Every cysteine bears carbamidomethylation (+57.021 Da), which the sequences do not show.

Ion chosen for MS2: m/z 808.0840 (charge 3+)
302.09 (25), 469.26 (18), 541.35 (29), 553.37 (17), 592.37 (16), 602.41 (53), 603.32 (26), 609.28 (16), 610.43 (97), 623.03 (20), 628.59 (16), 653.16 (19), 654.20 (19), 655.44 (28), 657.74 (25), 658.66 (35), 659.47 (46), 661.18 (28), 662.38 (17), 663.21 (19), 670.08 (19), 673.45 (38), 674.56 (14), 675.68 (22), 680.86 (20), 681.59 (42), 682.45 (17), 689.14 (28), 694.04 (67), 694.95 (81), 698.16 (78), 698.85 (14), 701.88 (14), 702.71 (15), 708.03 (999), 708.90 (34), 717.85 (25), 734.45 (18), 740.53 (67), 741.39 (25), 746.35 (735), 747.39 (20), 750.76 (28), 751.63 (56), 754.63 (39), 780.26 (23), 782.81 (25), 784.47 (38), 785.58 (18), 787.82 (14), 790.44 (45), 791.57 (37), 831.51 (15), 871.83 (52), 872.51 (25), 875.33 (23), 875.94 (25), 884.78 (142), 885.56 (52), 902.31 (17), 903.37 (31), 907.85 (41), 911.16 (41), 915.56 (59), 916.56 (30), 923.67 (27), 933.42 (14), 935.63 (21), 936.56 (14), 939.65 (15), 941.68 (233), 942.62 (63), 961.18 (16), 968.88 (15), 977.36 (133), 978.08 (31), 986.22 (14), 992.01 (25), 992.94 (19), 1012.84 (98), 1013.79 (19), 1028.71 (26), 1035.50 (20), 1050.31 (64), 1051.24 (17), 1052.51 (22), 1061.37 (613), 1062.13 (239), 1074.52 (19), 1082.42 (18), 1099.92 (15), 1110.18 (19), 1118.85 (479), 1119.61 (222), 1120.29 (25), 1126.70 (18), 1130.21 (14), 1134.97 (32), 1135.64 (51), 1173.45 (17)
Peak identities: {"302.09": "b3", "541.35": "b6", "602.41": "y6", "603.32": "y6 isotope", "673.45": "y7", "674.56": "y7 isotope", "689.14": "y14^2", "754.63": "y15^2", "884.78": "y17^2", "915.56": "b9", "916.56": "b9 isotope", "941.68": "y18^2", "977.36": "y19^2", "1012.84": "y20^2", "1061.37": "y21^2", "1118.85": "y22^2"}
Leading candidate: SVDPAANPYMALAAILEAGLDGIK + a sodium ion in place of a proton (+21.982 Da) (site open) (strong, 90%)
Neutral mass: 2421.230 Da

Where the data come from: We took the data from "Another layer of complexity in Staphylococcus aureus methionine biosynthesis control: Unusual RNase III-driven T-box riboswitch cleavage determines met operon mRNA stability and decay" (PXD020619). Organism(s): Staphylococcus aureus subsp. aureus str. Newman. Proteins were cut into peptides with trypsin. The method of fragmentation was CID. Fragment m/z values are accurate only to about 0.5.